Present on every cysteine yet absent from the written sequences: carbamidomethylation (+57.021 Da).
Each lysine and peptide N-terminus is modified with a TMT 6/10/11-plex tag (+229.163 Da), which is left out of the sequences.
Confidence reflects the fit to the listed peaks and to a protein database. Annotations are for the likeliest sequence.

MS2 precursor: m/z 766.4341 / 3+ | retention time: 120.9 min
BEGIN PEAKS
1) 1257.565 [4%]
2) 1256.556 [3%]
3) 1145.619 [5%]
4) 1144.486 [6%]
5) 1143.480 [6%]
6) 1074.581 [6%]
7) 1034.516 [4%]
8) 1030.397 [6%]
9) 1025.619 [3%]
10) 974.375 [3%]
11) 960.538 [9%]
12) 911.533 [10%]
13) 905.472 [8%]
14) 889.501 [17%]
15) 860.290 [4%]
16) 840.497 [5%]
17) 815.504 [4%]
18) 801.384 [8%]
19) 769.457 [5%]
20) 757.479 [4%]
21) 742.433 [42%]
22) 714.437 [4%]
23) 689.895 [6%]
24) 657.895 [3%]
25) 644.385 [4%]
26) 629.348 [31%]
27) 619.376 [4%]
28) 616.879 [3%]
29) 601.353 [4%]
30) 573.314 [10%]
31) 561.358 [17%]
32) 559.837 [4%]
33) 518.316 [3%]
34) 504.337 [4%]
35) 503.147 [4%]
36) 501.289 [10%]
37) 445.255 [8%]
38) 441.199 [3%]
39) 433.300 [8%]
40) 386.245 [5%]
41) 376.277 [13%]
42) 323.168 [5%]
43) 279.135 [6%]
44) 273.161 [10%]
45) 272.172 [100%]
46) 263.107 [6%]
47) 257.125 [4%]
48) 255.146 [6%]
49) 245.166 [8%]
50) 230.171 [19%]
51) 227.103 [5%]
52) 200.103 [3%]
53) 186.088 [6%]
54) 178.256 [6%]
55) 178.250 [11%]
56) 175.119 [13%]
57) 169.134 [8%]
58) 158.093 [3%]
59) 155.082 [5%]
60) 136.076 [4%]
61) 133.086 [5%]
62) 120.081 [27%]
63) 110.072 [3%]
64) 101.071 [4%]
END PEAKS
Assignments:
imm. Q	101.07
imm. F	120.08
y1-NH3	158.09
y1	175.12
int(AN)	186.09
int(AQ)	200.10
tag ion	230.17
y2-NH3	255.15
int(ANA)	257.13
y2	272.17
b3	501.29
a4	601.35
b4	629.35
a5	714.44
b5	742.43
y7	769.46
y8	840.50
b6	889.50
y9	911.53
b7	960.54
b8	1074.58
b9	1145.62
Candidates, best first: {"AAEQLFANAQIAAGIIVDPR": 0.99}
Calculated mass: 2296.2742 Da
Precursor error: +2.7 ppm
Intensity explained: 58%
Cleavages seen: 12 of 19
Observed mass: 2296.280 Da
Specificity: one end was not made by the enzyme

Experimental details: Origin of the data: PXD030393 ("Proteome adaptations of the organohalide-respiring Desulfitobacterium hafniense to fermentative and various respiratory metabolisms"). Biological source: Desulfitobacterium hafniense DCB-2. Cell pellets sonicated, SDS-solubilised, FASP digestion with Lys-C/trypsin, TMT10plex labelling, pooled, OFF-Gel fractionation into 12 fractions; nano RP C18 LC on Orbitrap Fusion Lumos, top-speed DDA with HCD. Recorded for this sample: strain: DCB-2; material: cells; extract: OFF-Gel peptide fraction; fraction: 01. The protease here was trypsin. Peptides were fragmented with HCD and the spectra were recorded on Orbitrap Fusion Lumos.